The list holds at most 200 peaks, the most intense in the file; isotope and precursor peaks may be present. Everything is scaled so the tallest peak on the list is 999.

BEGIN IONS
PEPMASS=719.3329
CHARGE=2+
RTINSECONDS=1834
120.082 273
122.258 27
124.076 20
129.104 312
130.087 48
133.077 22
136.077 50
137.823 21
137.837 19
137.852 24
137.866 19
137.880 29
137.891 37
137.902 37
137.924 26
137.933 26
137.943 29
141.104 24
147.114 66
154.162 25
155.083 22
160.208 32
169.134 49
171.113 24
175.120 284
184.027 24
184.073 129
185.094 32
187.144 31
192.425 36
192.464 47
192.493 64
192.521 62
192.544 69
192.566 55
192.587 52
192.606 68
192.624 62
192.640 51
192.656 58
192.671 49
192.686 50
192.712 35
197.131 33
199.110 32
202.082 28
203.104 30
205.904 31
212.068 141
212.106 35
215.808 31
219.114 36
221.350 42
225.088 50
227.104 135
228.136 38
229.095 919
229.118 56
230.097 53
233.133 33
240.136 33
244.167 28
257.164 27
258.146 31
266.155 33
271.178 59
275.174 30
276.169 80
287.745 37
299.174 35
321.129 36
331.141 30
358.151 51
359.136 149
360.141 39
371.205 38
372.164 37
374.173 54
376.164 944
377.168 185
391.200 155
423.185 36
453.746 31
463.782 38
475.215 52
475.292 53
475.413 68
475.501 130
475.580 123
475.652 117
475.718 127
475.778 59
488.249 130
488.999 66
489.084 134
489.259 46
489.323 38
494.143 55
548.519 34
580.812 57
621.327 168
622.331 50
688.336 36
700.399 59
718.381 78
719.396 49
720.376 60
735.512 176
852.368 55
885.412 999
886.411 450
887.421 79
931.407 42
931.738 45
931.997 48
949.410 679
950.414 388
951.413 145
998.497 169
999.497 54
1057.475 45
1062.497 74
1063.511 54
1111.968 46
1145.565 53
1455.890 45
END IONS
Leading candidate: NNFLPNADM[Oxidation]ETR
Match probability: 99%
Elemental formula: C59H92N18O22S
Monoisotopic mass: 1436.6354 Da
Backbone bonds with an ion: 5 of 11
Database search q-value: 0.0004
Measured neutral mass: 1436.651 Da
Order not shown by the fragments: P5-E10
Annotated peaks: F immonium at 120.082; y1 at 175.120; b2-NH3 at 212.068; b2 at 229.095; b2 M+1 at 230.097; y2 at 276.169; b3-H2O at 358.151; b3-NH3 at 359.136; b3-NH3 M+1 at 360.141; b3 at 376.164; b3 M+1 at 377.168; y8^2+ at 475.215; y4-CH4SO at 488.249; y8-CH4SO at 885.412; y8-CH4SO M+1 at 886.411; y8-CH4SO M+2 at 887.421; y8-H2O at 931.407; y8 at 949.410; y8 M+1 at 950.414; y8 M+2 at 951.413; y9-CH4SO at 998.497; y9-CH4SO M+1 at 999.497; y9 at 1062.497; y10-CH4SO at 1145.565

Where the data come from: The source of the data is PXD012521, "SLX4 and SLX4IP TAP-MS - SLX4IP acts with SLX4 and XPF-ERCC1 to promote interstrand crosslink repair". Organism of origin: Homo sapiens. Conditions of this sample: strain: HEK293T; material: cells; genotype: stable expression of C-terminal SFB-tagged SLX4IP; treatment: mitomycin C; dose: 100 ng/ml; time: 24 h; extract: tandem affinity purification (streptavidin and S-protein beads). Peptides were generated by digestion with trypsin. Precursors were fragmented using HCD; instrument: Q Exactive.